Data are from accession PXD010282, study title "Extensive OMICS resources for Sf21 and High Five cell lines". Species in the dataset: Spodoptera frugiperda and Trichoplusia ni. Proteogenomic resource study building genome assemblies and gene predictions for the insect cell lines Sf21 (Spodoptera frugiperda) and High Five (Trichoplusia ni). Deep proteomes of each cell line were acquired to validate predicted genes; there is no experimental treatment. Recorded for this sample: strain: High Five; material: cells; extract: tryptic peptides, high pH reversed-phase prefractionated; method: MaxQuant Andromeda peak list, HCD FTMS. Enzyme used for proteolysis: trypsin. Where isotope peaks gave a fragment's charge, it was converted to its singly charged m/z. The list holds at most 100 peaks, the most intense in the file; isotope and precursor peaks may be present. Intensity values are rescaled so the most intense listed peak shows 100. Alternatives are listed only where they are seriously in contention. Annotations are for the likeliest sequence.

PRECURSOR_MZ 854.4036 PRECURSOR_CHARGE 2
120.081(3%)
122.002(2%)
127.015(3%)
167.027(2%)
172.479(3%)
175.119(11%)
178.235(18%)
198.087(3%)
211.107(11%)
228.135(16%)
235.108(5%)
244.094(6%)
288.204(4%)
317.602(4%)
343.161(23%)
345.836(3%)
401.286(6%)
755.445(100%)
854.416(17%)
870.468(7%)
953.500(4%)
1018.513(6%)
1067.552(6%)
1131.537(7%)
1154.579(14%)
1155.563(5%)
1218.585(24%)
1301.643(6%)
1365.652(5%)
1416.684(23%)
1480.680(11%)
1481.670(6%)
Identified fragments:
| m/z | ion |
|---|---|
| 175.119 | y1+ +R |
| 288.204 | y2+ +L |
| 401.286 | y3+ +L |
| 755.445 | y6+ +PQE |
| 870.468 | y7+ +D |
| 1131.537 | y9+ +NM(ox) |
| 1218.585 | y10+ +S |
| 1365.652 | y11+ +F |
| 1480.680 | y12+ +D |
| 228.135 | b2+ +VQ |
| 343.161 | b3+ +D |
| 953.500 | y8-CH4SO+ |
| 1067.552 | y9-CH4SO+ |
| 1154.579 | y10-CH4SO+ |
| 1301.643 | y11-CH4SO+ |
| 1416.684 | y12-CH4SO+ |
| 211.107 | b2-NH3+ |
| 235.108 | int. FS |
| 244.094 | int. QD |
| 120.081 | imm F |
Possible peptides: {"VQDFSNM(ox)DPQELLR": 0.99}
PTMs: oxidation on M7; Monoisotopic mass: 1706.7934 Da; Mass error: -0.4 ppm; Bonds covered: 9 of 13; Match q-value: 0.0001; Observed mass: 1706.793 Da